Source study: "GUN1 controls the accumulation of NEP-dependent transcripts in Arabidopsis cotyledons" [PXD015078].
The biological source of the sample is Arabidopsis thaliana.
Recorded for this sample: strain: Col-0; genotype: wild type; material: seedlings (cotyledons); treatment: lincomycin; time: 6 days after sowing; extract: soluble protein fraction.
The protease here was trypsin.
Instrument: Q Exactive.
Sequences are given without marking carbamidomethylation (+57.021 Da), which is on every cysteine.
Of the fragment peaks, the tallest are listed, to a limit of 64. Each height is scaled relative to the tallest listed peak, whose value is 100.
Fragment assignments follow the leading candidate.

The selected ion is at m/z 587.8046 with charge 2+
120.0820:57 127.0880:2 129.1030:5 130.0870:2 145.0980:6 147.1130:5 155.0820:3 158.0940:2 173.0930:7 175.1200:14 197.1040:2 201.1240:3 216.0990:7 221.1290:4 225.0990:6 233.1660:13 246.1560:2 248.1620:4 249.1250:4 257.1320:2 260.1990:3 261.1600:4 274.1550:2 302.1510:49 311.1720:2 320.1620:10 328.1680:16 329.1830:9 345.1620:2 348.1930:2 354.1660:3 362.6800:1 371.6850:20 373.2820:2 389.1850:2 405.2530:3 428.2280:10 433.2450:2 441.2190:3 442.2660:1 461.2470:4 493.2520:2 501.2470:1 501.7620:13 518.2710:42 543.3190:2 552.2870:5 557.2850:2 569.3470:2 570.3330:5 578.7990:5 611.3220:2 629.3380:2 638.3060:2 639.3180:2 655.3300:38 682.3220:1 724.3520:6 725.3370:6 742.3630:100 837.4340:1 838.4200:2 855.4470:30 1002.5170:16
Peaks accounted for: 120.0820 imm F | 145.0980 a2 | 155.0820 b2-H2O | 158.0940 y1-NH3 | 173.0930 b2 | 175.1200 y1 | 197.1040 internal SH-CO | 201.1240 internal IS | 216.0990 internal NT | 221.1290 internal TF-CO | 225.0990 internal SH | 233.1660 internal FI-CO | 246.1560 y2 | 249.1250 internal TF | 261.1600 internal FI | 302.1510 b3-H2O | 320.1620 b3 | 328.1680 y6^2 | 348.1930 internal FIS | 362.6800 y7-H2O^2 | 371.6850 y7^2 | 405.2530 a4 | 428.2280 y8^2 | 433.2450 b4 | 461.2470 y4 | 493.2520 y9-NH3^2 | 501.2470 y5-NH3 | 501.7620 y9^2 | 518.2710 y5 | 552.2870 y10^2 | 578.7990 precursor-H2O^2 | 638.3060 y6-NH3 | 655.3300 y6 | 724.3520 y7-H2O | 725.3370 y7-NH3 | 742.3630 y7 | 837.4340 y8-H2O | 838.4200 y8-NH3 | 855.4470 y8 | 1002.5170 y9
Plausible peptides:
- ATFISHGNTAR 99%
Elemental formula: C50H79N17O16
Calculated mass: 1173.5891 Da
Precursor error: +4.7 ppm
Bond coverage: 9 of 10
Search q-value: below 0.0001
Neutral mass: 1173.595 Da
Order not fixed by the main ion series: N8-T9